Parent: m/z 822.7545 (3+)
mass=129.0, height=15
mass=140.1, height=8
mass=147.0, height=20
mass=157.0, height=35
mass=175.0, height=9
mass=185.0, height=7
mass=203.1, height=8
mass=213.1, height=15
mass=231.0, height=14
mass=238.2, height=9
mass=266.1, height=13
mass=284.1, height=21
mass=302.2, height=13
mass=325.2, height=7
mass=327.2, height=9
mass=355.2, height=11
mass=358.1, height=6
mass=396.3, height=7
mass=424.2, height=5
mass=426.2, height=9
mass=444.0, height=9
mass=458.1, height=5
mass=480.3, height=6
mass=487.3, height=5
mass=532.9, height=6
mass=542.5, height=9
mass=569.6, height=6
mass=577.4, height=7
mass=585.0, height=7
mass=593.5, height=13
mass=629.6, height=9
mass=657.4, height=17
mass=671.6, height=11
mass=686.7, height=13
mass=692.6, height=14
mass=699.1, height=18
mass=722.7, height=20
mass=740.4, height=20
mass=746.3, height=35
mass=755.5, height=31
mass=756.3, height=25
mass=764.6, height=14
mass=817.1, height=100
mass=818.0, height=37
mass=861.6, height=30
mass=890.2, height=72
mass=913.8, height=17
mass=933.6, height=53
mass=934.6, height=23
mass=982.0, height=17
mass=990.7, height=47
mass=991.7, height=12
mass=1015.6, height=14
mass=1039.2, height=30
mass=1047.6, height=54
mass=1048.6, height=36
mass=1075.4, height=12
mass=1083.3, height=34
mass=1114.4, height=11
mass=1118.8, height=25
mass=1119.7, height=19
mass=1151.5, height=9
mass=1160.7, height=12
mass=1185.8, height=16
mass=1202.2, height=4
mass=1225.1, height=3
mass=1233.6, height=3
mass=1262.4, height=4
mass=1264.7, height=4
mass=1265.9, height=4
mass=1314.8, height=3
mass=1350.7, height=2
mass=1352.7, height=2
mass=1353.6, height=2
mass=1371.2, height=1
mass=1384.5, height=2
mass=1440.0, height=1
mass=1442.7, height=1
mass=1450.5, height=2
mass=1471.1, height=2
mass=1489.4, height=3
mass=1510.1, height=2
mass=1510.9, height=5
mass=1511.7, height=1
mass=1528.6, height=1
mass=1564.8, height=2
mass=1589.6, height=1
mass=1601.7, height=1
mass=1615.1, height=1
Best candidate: ETAANNSGPDPVKAVETRPSGLQK, probability 0.99
Elemental formula: C103H172N32O38
Monoisotopic mass: 2465.2510 Da
Explained intensity: 61%
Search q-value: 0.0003
From protein: MAP7 domain-containing protein 1 (Map7d1, A2AJI0)
Taxon: Mus musculus
Measured neutral mass: 2465.242 Da
Peaks accounted for: 129.0 -> y1-H2O | 147.0 -> y1 | 203.1 -> a2 | 213.1 -> b2-H2O | 231.0 -> b2 | 284.1 -> b3-H2O | 302.2 -> b3 | 355.2 -> b4-H2O | 444.0 -> y8 2+ | 487.3 -> b5 | 542.5 -> y15 3+ | 577.4 -> b12 2+ | 593.5 -> y11 2+ | 629.6 -> y6 | 657.4 -> y12 2+ | 699.1 -> y20 3+ | 722.7 -> y21 3+ | 746.3 -> y22 3+ | 755.5 -> y14 2+ | 817.1 -> p-H2O 3+ | 861.6 -> y16 2+ | 890.2 -> y17 2+ | 933.6 -> y18 2+ | 990.7 -> y19 2+ | 1015.6 -> y9 | 1047.6 -> y20 2+ | 1083.3 -> y21 2+ | 1114.4 -> y10 | 1118.8 -> y22 2+ | 1151.5 -> b23-H2O 2+ | 1160.7 -> b23 2+ | 1185.8 -> y11 | 1264.7 -> b13-NH3 | 1352.7 -> b14 | 1353.6 -> b14 13C

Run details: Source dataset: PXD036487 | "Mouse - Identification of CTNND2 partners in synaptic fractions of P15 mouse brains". The sample was obtained from Mus musculus. Experimental condition: strain: Swiss; material: brain synaptic membrane fraction; time: postnatal day 15. Cleavage enzyme: trypsin. Data were collected with HCD fragmentation on Orbitrap Fusion. Expect fragment mass errors of up to 0.5 m/z.